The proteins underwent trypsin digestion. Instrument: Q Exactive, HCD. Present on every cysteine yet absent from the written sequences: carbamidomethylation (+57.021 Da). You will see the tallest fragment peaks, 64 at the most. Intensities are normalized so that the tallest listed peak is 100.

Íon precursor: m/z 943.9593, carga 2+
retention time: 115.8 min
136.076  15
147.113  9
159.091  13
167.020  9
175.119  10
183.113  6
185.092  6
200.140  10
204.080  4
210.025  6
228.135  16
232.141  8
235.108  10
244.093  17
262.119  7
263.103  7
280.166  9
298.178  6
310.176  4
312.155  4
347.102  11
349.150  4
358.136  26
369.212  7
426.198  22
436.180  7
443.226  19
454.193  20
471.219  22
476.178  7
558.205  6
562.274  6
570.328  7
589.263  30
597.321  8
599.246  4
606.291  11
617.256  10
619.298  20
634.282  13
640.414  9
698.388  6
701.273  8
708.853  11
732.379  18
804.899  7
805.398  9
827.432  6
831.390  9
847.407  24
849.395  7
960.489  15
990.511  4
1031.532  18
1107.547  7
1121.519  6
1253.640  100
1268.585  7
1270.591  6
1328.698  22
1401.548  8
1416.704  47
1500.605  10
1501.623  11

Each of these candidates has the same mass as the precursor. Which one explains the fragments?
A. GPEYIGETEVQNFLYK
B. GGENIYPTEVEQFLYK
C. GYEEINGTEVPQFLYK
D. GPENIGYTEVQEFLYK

B: GGENIYPTEVEQFLYK.

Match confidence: 0.99
Annotation: imm Y at 136.08, y1 at 147.11, b3 at 244.09, y2 at 310.18, b4 at 358.14, a5 at 443.23, b5-17 at 454.19, b5 at 471.22, y4 at 570.33, a6 at 606.29, b6-17 at 617.26, b6 at 634.28, y5 at 698.39, y11^2+ at 708.85, y6 at 827.43, y10 at 1253.64, y11 at 1416.70